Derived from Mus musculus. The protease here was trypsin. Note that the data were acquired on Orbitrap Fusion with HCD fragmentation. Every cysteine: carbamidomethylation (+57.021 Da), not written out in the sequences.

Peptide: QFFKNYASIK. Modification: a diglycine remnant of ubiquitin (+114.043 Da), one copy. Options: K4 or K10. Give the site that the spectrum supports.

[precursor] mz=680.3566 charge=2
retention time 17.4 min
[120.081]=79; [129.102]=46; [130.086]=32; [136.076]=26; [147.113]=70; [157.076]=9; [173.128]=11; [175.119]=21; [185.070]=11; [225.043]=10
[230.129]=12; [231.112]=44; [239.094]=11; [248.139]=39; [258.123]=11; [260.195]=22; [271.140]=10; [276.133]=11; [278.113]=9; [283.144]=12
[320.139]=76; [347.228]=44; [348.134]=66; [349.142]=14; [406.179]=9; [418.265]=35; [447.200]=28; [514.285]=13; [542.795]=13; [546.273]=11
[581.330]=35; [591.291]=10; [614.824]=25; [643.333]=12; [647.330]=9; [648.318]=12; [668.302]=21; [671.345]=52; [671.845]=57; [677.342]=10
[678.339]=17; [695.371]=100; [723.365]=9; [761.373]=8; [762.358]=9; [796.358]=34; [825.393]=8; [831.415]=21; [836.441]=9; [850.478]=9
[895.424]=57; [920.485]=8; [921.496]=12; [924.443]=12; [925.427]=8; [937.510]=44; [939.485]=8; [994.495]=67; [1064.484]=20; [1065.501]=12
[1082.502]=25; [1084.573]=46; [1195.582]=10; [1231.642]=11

With the modification at K4, the peptide reads QFFK[GG]NYASIK. Placement on K4 fits y1 at 147.113, y3 at 347.228 and y4 at 418.265; placement on K10 does not.

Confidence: 0.99
Peaks accounted for: 695.371: y6, 120.081: imm F, 147.113: y1, 671.845: precursor-17(2+), 671.345: precursor-18(2+), 129.102: y1-18, 1084.573: y8, 937.510: y7, 347.228: y3, 248.139: a2, 418.265: y4, 581.330: y5, 130.086: y1-17, 136.076: imm Y, 1082.502: b8-18, 260.195: y2, 678.339: y6-17, 542.795: y8(2+), 924.443: b6-18, 648.318: b4-17, 1231.642: y9, 276.133: b2, 258.123: b2-18, 591.291: K[GG]NYA internal, 1195.582: b9-18, 406.179: b3-17, 762.358: b5-17, 278.113: NY internal, 647.330: b4-18, 920.485: y7-17, 925.427: b6-17, 761.373: b5-18